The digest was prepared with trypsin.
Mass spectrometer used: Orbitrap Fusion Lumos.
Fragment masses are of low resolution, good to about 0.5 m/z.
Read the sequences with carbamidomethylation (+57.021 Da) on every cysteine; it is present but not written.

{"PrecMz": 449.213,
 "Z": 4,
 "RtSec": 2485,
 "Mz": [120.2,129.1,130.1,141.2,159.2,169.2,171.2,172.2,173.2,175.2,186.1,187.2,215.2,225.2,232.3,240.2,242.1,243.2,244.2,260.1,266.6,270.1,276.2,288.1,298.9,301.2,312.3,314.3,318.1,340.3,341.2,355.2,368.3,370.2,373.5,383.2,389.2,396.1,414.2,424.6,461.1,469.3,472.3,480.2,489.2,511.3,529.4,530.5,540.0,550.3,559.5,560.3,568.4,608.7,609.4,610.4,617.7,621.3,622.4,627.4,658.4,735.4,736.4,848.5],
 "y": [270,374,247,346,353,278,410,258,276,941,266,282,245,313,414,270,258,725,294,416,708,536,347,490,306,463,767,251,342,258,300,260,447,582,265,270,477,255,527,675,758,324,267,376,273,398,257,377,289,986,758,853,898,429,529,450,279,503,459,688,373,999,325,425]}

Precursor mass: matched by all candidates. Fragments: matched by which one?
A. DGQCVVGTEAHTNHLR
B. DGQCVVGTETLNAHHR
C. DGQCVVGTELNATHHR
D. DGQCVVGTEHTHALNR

C. Matched b and y ions: 15 for A, 14 for B, 17 for C and 12 for D.

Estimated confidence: very high, 99%
Ion assignments: 173.2 [b2+]; 175.2 [y1+]; 301.2 [b3+]; 312.3 [y2+]; 461.1 [b4+]; 489.2 [y8++]; 530.5 [b10++]; 540.0 [y9++]; 550.3 [y4+]; 560.3 [b5+]; 568.4 [y10++]; 617.7 [y11++]; 621.3 [y5+]; 735.4 [y6+]; 736.4 [y6+ M+1]; 848.5 [y7+]